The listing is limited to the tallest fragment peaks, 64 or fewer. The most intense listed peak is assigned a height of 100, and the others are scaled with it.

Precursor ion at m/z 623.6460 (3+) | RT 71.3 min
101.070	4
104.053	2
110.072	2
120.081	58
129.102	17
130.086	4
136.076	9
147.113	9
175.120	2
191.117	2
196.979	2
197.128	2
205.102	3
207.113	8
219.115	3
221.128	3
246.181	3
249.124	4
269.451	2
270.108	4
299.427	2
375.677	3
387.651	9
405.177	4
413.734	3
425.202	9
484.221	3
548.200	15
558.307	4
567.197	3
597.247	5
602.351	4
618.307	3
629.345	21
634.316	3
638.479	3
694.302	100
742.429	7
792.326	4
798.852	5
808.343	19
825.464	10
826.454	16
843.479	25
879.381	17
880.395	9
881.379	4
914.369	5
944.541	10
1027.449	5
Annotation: 101.070 Q immonium, 104.053 M immonium, 120.081 b2-H2O++, 129.102 y1-H2O, 130.086 y1-NH3, 136.076 Y immonium, 147.113 y1, 191.117 int. FA-CO, 219.115 int. FA, 221.128 int. TF-CO, 249.124 int. TF, 270.108 int. PGD, 413.734 b8-NH3++, 425.202 y3, 548.200 int. PGDYD, 558.307 b5, 597.247 y5, 629.345 b6, 694.302 y6, 742.429 b7, 808.343 y7, 825.464 b8-H2O, 826.454 b8-NH3, 843.479 b8, 879.381 y8
Leading candidate: KQGMLALTFANPGDYDK
Assignment confidence: confident
Calculated mass: 1867.9138 Da
Precursor error: +1.2 ppm
Intensity explained: 79%
Cleavages seen: 10 of 16
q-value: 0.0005
Protein: Aconitate hydratase, mitochondrial (mAcon2, Q8T4D6)
Protein positions: 699-715
Neutral mass: 1867.916 Da
Residues whose order the peaks leave open: K1-L5, G13-D14, Y15-D16

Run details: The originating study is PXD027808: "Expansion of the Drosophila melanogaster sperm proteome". Sample: Drosophila melanogaster. Sperm in LDS buffer with reducing agent, 1D SDS-PAGE, in-gel trypsin digestion; nano C18 EASY-spray column, 120 min acetonitrile gradient; Q Exactive, data-dependent Top 20 MS/MS. Conditions of this sample: strain: w1118; material: sperm from seminal vesicles; time: 7 days old; medium: cornmeal medium. Cleaved with trypsin. For these measurements the instrument was Q Exactive.